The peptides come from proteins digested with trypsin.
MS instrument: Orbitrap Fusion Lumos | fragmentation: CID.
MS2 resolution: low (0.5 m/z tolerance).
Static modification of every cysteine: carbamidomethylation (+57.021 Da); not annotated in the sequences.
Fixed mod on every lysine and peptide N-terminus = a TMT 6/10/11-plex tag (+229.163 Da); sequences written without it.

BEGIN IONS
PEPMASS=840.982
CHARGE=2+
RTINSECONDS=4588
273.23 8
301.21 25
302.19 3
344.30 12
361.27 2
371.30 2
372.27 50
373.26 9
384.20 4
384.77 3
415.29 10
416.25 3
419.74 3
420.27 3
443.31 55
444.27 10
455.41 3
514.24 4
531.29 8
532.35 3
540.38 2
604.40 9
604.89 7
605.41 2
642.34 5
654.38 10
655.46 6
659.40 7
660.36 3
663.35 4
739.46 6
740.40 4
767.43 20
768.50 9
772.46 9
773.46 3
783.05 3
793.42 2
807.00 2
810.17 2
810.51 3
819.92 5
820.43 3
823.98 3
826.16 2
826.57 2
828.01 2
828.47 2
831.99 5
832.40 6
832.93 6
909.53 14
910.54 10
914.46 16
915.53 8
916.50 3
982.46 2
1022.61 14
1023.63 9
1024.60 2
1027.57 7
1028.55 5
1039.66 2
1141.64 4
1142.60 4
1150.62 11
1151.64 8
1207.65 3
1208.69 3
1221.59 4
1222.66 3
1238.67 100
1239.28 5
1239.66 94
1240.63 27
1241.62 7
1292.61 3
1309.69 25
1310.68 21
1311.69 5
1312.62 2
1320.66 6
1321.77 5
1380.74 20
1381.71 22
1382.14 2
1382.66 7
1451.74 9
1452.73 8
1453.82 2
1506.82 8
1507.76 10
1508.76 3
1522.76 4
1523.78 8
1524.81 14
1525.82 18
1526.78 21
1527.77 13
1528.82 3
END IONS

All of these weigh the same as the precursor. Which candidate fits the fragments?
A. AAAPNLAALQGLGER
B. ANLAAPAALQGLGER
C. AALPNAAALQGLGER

A = AAAPNLAALQGLGER. The b and y ions that match come to 24 for A, 15 for B and 17 for C.

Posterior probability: 99%
Marked peaks:
273.23,a1
301.21,b1
344.30,a2
361.27,y3
372.27,b2
373.26,b2 isotope
415.29,a3
443.31,b3
444.27,b3 isotope
531.29,y5
532.35,y5 isotope
540.38,b4
642.34,y6-17
654.38,b5
659.40,y6
660.36,y6 isotope
739.46,a6
767.43,b6
768.50,b6 isotope
772.46,y7
773.46,y7 isotope
810.51,a7
820.43,b7-18
831.99,parent-18^2
909.53,b8
910.54,b8 isotope
914.46,y9
915.53,y9 isotope
1022.61,b9
1023.63,b9 isotope
1027.57,y10
1028.55,y10 isotope
1141.64,y11
1142.60,y11 isotope
1150.62,b10
1151.64,b10 isotope
1207.65,b11
1221.59,y12-17
1222.66,y12-17 isotope
1238.67,y12
1309.69,y13
1310.68,y13 isotope
1320.66,b12
1321.77,b12 isotope
1380.74,y14
1381.71,y14 isotope
1506.82,b14